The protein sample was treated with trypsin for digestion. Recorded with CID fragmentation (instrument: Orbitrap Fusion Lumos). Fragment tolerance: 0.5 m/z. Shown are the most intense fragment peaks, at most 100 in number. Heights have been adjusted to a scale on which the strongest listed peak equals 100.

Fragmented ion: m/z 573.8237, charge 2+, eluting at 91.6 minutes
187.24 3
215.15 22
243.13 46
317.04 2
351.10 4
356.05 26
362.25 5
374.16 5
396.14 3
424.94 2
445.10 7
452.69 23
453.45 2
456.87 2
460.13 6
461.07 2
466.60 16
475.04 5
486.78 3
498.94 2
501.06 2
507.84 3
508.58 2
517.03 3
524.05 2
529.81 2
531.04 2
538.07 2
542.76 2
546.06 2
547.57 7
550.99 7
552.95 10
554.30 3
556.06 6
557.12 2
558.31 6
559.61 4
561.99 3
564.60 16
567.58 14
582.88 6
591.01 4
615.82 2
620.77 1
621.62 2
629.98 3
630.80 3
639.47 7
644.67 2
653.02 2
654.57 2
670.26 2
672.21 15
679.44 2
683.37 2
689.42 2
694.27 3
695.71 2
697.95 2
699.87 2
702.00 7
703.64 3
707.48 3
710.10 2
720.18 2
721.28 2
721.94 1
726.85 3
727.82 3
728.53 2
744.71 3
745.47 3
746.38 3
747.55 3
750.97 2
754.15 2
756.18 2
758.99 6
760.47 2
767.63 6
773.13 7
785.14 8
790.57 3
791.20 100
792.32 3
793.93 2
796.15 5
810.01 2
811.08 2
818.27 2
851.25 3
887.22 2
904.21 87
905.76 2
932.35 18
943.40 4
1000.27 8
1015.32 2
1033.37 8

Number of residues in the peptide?
Length: 10 residues.

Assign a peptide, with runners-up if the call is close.
IELPTELFGK
How sure: 99%

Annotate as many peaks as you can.
215.15 a2, 243.13 b2, 351.10 y3, 356.05 b3, 452.69 y8 2+, 554.30 b5, 564.60 precursor-H2O 2+, 683.37 b6, 694.27 y6, 791.20 y7, 792.32 y7 iso1, 796.15 b7, 904.21 y8, 943.40 b8, 1000.27 b9, 1033.37 y9

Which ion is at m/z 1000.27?
Identity of m/z 1000.27: b9 - the first 9 residues (IELPTELFG), charge 1+.